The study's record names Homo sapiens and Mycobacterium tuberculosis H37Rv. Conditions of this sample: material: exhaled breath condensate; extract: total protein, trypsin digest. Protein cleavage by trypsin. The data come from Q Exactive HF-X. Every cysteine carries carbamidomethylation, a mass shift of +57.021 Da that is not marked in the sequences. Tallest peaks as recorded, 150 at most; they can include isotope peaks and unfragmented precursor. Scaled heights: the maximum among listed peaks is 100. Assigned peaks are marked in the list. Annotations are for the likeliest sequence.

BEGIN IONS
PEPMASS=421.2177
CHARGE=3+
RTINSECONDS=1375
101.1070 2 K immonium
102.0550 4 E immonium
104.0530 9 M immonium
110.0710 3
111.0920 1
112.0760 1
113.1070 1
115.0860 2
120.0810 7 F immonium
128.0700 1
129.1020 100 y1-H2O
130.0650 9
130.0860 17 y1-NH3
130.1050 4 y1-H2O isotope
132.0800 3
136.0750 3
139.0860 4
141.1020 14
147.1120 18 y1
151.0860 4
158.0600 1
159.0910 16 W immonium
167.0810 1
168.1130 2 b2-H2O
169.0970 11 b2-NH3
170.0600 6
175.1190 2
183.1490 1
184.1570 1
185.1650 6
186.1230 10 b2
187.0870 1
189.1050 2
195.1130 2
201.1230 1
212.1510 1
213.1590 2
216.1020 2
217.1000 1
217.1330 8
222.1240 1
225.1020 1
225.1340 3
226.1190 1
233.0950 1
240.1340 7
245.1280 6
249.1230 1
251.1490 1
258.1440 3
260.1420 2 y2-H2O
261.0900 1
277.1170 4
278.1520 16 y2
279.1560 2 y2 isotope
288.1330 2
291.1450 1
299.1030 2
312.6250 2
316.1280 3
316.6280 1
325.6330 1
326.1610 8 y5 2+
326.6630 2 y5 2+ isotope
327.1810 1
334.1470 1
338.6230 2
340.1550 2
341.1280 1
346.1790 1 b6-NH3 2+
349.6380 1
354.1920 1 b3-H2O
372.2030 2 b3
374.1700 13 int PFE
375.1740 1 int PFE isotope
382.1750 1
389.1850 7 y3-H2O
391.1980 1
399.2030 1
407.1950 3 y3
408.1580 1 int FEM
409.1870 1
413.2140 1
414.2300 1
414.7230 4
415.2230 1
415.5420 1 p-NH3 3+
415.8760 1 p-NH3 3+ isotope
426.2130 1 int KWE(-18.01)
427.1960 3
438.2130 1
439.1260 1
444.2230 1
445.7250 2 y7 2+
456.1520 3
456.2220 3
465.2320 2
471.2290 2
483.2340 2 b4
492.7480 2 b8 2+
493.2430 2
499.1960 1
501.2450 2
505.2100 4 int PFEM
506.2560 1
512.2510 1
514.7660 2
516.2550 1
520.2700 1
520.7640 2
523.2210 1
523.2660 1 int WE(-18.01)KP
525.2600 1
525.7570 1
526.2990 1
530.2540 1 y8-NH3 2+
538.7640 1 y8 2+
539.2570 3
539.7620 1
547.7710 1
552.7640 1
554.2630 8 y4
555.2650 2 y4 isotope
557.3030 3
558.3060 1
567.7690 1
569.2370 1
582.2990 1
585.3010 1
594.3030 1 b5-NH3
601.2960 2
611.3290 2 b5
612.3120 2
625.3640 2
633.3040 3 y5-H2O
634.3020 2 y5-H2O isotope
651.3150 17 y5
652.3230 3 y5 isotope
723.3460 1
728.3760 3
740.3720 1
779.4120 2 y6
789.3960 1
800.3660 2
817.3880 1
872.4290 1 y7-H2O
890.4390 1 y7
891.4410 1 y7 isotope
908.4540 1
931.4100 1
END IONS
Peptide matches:
* GKWE(-18.01)KPFEMK (0.90)
Mods: dehydration on E4; Monoisotopic mass: 1260.6325 Da; Precursor mass error: -1.0 ppm; Explained intensity: 60%; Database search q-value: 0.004; Measured neutral mass: 1260.631 Da; Order not fixed by the main ion series: G1-K2